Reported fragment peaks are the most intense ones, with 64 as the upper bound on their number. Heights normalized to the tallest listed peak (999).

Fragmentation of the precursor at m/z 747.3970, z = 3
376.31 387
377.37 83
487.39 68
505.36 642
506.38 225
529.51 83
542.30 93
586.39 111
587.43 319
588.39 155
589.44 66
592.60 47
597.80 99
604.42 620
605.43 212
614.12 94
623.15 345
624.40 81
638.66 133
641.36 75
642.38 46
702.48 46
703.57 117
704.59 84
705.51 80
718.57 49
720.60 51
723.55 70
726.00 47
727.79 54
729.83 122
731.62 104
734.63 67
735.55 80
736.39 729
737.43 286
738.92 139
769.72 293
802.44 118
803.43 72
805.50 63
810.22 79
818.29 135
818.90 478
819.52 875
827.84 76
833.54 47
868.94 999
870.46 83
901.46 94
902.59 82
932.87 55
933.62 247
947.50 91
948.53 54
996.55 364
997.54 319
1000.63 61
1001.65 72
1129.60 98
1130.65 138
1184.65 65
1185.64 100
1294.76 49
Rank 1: [TMT6plex]-DDYIPYPSIDEVVEK[TMT6plex]
Estimated confidence: confident
Alternatives: none
Mods: a TMT 6/10/11-plex tag on the N-terminus and a TMT 6/10/11-plex tag on K15
Elemental formula: C97[13C]8H160N18[15N]2O33
Intensity explained: 52%
From protein: Rap1 GTPase-activating protein 2 (RAP1GAP2, Q684P5)
Residues: 83-97
Taxon: Homo sapiens
Residues the ladder does not order: D1-I4, P7-I9, D10-E11
Fragment ions: 376.31 is y1 | 505.36 is y2 | 604.42 is y3 | 703.57 is y4 | 947.50 is y6 | 623.15 is y9^2 | 736.39 is b4 | 833.54 is b5 | 996.55 is b6 | 769.72 is b11^2 | 818.90 is b12^2 | 487.39 is y2-H2O | 586.39 is y3-H2O | 587.43 is y3-NH3 | 1130.65 is y8-NH3 | 614.12 is y9-H2O^2 | 805.50 is a5 | 377.37 is y1 13C | 506.38 is y2 13C | 588.39 is y3-NH3 13C | 605.43 is y3 13C | 737.43 is b4 13C

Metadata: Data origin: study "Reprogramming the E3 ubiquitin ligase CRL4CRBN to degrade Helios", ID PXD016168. Source organism: Homo sapiens. Experimental condition: run type: fraction series; strain: Jurkat; material: cells; health: T-cell acute lymphoblastic leukemia cell line; time: 4 hours; tmt channels: vehicle (DMSO) x3, ALV1 1 µM, ALV2 1 µM; fraction: 15. Proteolysis was carried out with trypsin. Data were collected with CID fragmentation on Orbitrap Fusion Lumos. MS2 resolution: low (0.5 m/z tolerance).